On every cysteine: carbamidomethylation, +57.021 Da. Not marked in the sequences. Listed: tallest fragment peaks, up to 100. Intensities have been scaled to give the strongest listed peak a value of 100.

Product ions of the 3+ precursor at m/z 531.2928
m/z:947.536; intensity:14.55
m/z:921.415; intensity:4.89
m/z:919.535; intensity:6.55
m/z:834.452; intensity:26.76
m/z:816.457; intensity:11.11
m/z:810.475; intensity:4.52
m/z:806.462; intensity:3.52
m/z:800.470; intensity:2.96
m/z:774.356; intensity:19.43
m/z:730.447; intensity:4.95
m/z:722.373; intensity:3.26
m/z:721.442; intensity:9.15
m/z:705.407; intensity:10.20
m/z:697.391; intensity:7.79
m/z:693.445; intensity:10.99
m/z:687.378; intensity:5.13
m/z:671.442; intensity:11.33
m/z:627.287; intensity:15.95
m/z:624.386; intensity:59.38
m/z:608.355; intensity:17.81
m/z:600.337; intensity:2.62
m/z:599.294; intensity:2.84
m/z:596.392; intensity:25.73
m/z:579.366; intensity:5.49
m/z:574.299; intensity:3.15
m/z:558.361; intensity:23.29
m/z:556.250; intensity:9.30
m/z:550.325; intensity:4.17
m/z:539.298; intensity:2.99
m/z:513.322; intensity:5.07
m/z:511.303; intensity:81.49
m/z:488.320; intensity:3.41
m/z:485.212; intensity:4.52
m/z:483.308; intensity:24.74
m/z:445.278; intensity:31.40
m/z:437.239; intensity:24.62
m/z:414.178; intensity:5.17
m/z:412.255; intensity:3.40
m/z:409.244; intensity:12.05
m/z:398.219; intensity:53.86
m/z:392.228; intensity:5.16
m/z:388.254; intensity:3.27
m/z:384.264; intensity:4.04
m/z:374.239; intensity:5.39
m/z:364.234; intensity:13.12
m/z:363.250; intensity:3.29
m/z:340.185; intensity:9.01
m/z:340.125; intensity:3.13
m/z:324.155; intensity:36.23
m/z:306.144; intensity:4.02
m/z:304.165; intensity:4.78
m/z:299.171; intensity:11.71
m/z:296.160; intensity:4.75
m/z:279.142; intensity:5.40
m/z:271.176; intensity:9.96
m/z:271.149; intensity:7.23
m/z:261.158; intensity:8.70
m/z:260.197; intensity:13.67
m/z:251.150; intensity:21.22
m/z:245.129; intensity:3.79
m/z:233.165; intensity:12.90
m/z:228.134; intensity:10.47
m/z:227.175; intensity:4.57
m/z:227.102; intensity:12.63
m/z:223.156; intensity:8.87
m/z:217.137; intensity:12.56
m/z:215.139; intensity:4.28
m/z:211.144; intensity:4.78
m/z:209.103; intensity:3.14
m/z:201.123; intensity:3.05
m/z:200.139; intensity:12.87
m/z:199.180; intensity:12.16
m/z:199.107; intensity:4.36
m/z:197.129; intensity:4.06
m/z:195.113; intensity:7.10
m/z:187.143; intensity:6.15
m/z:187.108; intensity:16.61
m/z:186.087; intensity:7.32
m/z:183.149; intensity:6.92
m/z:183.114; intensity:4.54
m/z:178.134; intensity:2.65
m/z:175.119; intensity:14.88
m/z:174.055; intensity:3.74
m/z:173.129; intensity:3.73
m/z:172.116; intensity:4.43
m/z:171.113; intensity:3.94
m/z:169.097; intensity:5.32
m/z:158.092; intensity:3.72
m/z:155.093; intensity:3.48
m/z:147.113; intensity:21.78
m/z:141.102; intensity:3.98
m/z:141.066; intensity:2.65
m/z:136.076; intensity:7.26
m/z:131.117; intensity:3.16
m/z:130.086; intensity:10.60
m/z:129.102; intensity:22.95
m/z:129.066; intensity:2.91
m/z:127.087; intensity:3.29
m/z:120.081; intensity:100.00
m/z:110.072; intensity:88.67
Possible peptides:
1) FEHAAAFFLLGGALK 0.99
PTMs: none
Monoisotopic mass: 1590.8558 Da
Precursor error: +0.5 ppm
Intensity explained: 34%
Cleavages seen: 11 of 14
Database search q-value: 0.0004
Precursor neutral mass: 1590.857 Da
Residues the ladder does not order: F1-H3, G12-A13
Matched peaks:
immonium F	120.081
immonium H	110.072
y5	445.278
y6	558.361
y1-H2O	129.102
y1	147.113
b7	774.356
b6	627.287
y2	260.197
LGGA internal	299.171
y7	671.442
y1-NH3	130.086
LGG internal	228.134
b5	556.250
GGA internal	186.087
b3	414.178
b8	921.415
b4	485.212
y4	388.254
b10++	574.299
a6	599.294

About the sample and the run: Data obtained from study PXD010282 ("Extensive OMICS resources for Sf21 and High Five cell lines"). Species listed for the study: Spodoptera frugiperda and Trichoplusia ni. Sample conditions: strain: Sf21; material: cells; extract: tryptic peptides, high pH reversed-phase prefractionated; method: MaxQuant Andromeda peak list, HCD FTMS. The sample was digested using trypsin. Note that fragments of known charge are reported as if singly charged.